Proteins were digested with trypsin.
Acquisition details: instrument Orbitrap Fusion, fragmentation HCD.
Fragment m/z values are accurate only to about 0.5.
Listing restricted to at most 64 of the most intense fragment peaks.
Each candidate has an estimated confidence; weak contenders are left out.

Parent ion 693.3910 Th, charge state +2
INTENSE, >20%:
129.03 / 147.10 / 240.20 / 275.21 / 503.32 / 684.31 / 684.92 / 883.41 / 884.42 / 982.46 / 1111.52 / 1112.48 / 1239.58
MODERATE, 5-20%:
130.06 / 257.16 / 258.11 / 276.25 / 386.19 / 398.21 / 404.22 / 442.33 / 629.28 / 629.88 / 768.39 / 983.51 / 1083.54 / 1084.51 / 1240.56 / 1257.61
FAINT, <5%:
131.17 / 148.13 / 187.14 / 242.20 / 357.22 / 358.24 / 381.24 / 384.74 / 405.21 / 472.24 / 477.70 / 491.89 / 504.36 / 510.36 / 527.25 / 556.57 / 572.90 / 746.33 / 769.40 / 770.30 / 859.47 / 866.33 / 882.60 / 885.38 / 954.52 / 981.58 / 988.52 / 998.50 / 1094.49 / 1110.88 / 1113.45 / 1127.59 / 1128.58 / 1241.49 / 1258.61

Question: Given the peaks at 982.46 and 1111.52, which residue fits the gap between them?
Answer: The gap equals 129.06 and corresponds to glutamate (E), which has a residue mass of 129.04.

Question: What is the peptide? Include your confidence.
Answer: LQREIQDVEKK
ID confidence: almost certain, 99%
Could also be: none close

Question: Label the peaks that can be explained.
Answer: {"b9": 1111.52, "y1-18": 129.03, "b7": 883.41, "b9 isotope": 1112.48, "y2": 275.21, "b8": 982.46, "y4": 503.32, "b10": 1239.58, "y1": 147.10, "b7 isotope": 884.42, "parent-18^2+": 684.31, "b10 isotope": 1240.56, "b8 isotope": 983.51, "b7^2+": 442.33, "a9": 1083.54, "y3": 404.22, "y2-17": 258.11, "y2-18": 257.16, "b6": 768.39, "y3-18": 386.19, "b3": 398.21, "y4 isotope": 504.36, "b8^2+": 491.89, "b2": 242.20, "b6 isotope": 769.40, "b4": 527.25, "b9-17": 1094.49, "y8": 988.52, "y9-17": 1127.59, "y6": 746.33, "y3 isotope": 405.21}

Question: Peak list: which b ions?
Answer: b2, b3, b4, b6, b7, b8, b9 and b10.

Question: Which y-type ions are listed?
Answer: y1, y2, y3, y4, y6 and y8.

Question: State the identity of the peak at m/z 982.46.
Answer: m/z 982.46 is identified as b8, representing the first 8 residues (LQREIQDV), charge 1+.

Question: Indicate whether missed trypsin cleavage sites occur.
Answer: Cleavage was missed after R3 and K10, for a total of 2.